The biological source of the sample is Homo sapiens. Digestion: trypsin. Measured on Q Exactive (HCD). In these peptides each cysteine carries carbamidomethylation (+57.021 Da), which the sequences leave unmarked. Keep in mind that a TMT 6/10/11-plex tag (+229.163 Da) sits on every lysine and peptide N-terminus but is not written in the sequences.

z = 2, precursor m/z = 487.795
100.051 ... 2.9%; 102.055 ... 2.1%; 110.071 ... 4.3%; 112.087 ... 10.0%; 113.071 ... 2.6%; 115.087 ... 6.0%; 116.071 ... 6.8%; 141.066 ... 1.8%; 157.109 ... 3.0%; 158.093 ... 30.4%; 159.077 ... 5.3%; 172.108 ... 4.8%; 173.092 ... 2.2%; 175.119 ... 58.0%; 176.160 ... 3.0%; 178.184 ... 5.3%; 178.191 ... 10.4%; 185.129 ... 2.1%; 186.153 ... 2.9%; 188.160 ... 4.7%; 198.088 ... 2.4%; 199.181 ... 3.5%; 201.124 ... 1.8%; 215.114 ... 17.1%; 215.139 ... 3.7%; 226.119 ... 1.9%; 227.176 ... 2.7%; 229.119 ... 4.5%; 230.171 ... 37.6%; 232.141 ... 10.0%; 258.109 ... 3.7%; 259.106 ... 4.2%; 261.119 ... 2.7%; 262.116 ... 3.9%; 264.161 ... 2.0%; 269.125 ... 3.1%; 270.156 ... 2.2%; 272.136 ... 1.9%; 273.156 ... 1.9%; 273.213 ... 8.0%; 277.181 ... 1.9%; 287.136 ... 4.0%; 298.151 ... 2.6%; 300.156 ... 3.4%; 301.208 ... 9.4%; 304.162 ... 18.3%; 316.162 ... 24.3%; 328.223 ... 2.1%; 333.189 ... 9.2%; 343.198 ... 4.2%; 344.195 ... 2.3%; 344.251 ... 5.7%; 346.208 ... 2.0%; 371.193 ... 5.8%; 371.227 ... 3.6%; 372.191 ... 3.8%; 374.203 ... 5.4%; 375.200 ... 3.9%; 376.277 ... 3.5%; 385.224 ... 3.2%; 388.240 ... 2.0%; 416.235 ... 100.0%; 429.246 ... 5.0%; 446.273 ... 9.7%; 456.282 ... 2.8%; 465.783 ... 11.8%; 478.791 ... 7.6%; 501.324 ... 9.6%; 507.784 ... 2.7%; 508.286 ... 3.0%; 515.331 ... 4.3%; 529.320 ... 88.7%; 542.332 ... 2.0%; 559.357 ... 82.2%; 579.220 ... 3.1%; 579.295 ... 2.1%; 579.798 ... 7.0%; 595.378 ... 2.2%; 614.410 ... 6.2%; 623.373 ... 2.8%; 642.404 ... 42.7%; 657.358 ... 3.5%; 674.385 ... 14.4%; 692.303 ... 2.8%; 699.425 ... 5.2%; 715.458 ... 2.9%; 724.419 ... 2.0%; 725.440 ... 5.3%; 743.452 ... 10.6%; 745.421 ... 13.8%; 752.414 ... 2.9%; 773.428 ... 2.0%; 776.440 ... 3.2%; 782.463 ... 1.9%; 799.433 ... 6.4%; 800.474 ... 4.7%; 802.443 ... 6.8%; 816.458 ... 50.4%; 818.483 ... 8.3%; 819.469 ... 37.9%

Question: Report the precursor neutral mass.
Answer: 973.575 Da, calculated as (m/z − 1.00728) × 2.

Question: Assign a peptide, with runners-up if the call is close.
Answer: ADIITGR
Estimated probability: 99%
Alternatives: n/a

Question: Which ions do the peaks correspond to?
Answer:
112.087  R-NH3 immonium
141.066  int. TG-H2O
157.109  y1-H2O
158.093  y1-NH3
159.077  int. TG
175.119  y1
199.181  int. II-CO
201.124  int. DI-CO
215.114  y2-NH3
215.139  int. IT
227.176  int. II
229.119  int. DI
230.171  intact tag
232.141  y2
273.213  a1
301.208  b1
316.162  y3-NH3
328.223  int. IIT
333.189  y3
388.240  a2
416.235  b2
429.246  y4-NH3
446.273  y4
478.791  precursor-H2O^2
501.324  a3
529.320  b3
542.332  y5-NH3
559.357  y5
614.410  a4
642.404  b4
657.358  y6-NH3
674.385  y6
715.458  a5
725.440  b5-H2O
743.452  b5
782.463  b6-H2O
800.474  b6

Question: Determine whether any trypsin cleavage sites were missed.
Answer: Count: 0.

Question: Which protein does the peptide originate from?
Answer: Band 4.1-like protein 1 (EPB41L1, Q9H4G0), residues 198 to 204.